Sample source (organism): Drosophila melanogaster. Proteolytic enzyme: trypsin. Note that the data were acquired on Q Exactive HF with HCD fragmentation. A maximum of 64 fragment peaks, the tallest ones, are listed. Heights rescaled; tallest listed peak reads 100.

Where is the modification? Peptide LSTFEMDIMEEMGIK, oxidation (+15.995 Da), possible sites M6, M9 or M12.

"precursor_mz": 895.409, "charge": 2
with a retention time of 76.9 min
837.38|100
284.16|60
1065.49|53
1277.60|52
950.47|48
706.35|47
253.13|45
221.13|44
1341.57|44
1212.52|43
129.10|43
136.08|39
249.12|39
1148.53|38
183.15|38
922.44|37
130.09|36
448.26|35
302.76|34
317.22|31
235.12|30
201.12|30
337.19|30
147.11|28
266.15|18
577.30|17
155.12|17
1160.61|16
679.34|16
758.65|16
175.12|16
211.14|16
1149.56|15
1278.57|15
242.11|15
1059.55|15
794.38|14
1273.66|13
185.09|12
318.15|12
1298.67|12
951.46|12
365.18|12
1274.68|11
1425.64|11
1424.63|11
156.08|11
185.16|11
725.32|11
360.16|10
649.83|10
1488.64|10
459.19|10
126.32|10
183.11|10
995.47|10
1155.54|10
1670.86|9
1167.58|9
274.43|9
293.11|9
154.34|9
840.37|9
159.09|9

Modification at M6 explains y7 at 837.38, y8 at 950.47 and y9 at 1065.49; modification at M9 does not. The assignment to M6 agrees with y7 at 837.38, y8 at 950.47 and y9 at 1065.49, while the assignment to M12 does not. M6 is the modified position, so the peptide reads LSTFEM[Oxidation]DIMEEMGIK.

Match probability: 0.99
Peak assignments: 129.10 = y1-18, 130.09 = y1-17, 147.11 = y1, 183.11 = b2-18, 201.12 = b2, 284.16 = b3-18, 317.22 = y3, 448.26 = y4, 577.30 = y5, 706.35 = y6, 725.32 = b6, 837.38 = y7, 950.47 = y8, 1065.49 = y9, 1148.53 = y10-64, 1212.52 = y10, 1341.57 = y11, 1488.64 = y12